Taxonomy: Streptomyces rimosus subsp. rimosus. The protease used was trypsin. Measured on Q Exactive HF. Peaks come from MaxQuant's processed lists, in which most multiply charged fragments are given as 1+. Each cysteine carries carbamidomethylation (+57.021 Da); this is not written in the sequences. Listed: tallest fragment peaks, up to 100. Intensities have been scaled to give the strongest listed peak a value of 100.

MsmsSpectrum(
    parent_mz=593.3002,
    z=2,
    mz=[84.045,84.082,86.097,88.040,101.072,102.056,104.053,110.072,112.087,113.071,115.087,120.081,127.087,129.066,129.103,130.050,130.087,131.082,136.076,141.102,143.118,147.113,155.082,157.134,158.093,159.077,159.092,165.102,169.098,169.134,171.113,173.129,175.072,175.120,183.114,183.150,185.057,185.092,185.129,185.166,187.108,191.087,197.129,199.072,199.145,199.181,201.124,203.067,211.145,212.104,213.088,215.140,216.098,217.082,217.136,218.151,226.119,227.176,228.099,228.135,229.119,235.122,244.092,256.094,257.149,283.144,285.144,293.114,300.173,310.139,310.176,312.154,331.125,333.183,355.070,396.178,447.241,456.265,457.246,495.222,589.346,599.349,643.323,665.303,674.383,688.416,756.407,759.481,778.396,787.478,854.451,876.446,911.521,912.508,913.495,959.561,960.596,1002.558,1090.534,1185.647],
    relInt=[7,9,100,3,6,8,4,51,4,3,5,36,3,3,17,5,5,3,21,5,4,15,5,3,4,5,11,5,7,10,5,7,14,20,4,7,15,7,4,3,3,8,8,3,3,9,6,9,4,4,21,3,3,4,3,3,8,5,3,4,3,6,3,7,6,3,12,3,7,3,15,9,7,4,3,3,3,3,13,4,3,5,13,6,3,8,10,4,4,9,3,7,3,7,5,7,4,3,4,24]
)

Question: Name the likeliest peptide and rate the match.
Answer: DSAGVLWFYK, 99%

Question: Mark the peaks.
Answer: 84.082 is immonium K-NH3, 86.097 is immonium L/I, 88.040 is a1, 120.081 is immonium F, 129.103 is y1-H2O, 130.087 is y1-NH3, 136.076 is immonium Y, 147.113 is y1, 159.092 is immonium W, 175.072 is a2, 185.057 is b2-H2O, 203.067 is b2, 216.098 is int. SAG, 228.135 is int. AGV, 256.094 is b3-H2O, 310.176 is y2, 331.125 is b4, 447.241 is int. LWF, 456.265 is int. GVLW, 457.246 is y3, 643.323 is y4, 756.407 is y5, 912.508 is y7

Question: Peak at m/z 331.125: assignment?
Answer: The ion observed at m/z 331.125 is b4. It represents the first 4 residues (DSAG), charge 1+.

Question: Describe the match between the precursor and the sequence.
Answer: The theoretical m/z is 593.3006, which gives an error of -0.6 ppm.

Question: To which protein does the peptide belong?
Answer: VCBS repeat-containing protein (SRIMR7_07500, A0ABY3YVY3), residues 610 to 619.

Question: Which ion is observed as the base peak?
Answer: The peak at m/z 86.097 comes from immonium L/I, that is, the immonium ion of leucine or isoleucine.